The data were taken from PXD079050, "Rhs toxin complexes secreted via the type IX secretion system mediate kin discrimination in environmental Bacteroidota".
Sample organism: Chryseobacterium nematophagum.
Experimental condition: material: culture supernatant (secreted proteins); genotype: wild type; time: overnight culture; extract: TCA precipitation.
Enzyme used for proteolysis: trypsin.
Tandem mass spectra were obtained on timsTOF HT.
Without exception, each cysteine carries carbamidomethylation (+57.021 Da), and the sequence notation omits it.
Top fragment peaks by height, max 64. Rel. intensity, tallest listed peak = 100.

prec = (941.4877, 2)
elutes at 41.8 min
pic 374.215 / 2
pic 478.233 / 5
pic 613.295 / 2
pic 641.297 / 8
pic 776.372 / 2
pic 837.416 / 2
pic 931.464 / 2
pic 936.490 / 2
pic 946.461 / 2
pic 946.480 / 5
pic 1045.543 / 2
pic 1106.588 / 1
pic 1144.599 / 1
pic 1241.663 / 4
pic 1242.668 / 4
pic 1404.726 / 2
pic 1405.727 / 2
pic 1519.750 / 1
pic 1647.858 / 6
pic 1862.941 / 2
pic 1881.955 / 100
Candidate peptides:
1. AYKDYPVVGITWDQAR: secure
Formula: C87H128N22O25
Theoretical neutral mass: 1880.9421 Da
Error: +10.0 ppm
Share of listed intensity explained: 96%
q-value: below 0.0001
Protein: Gliding motility lipoprotein GldK (gldK, A0A3M7L8S6)
Measured neutral mass: 1880.961 Da
Residues whose order the peaks leave open: A1-Y2, G9-I10, T11-D13, Q14-R16
Peaks accounted for:
  1881.96 parent
  641.30 b(5)
  1647.86 y(14)
  478.23 b(4)
  946.48 y(8)
  1242.67 y(11) iso1
  1241.66 y(11)
  613.30 a(5)
  837.42 b(7)
  776.37 y(6)
  1405.73 y(12) iso1
  936.49 b(8)
  1045.54 y(9)
  1404.73 y(12)
  374.22 y(3)
  1519.75 y(13)
  1106.59 b(10)
  1144.60 y(10)